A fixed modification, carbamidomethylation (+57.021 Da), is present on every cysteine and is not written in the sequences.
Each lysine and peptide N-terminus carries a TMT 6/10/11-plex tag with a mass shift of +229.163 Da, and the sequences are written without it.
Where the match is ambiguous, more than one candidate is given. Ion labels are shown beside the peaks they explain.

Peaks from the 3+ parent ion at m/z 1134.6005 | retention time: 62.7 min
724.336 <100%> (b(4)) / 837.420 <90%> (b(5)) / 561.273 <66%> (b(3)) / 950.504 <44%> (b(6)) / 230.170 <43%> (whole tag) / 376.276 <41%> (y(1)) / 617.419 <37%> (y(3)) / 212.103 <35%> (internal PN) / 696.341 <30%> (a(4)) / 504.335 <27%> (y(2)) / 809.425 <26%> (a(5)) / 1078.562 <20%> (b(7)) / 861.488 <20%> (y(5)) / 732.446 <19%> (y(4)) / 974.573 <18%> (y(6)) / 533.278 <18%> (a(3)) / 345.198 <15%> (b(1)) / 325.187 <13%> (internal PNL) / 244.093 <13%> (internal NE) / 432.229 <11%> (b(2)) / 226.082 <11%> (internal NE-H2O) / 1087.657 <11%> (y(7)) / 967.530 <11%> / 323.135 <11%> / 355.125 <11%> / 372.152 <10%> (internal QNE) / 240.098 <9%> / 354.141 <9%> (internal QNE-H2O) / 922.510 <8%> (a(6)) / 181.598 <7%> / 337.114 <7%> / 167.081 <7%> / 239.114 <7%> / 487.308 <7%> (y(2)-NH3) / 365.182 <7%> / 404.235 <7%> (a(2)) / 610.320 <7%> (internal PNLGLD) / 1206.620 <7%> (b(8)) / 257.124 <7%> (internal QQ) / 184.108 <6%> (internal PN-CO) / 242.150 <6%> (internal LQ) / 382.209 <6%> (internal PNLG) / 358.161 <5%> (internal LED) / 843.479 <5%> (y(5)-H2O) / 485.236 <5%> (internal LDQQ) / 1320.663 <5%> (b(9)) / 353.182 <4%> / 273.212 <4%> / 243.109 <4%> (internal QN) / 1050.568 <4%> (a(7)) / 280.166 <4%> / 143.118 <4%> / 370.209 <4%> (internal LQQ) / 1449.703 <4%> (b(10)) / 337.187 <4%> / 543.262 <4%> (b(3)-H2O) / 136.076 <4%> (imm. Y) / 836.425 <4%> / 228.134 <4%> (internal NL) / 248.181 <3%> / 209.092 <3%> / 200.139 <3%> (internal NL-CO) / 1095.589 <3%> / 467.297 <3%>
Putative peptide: DSEYLLQQNEPNLGLDQQLLEDLQK
How sure: high, 99%
Could also be: none found
Mods: only the fixed ones; Molecular formula: C143[13C]8H243N35[15N]2O51; Calculated mass: 3400.7768 Da; Precursor mass error: +0.9 ppm; Matched intensity: 88%; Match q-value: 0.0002; From protein: ATP-dependent DNA/RNA helicase DHX36 (Dhx36, D4A2Z8)

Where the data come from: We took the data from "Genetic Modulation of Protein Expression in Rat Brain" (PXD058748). The sample was prepared from Rattus norvegicus. Conditions of this sample: material: whole brain. The proteins had been digested by trypsin. How were the spectra acquired? On Orbitrap Fusion, using HCD.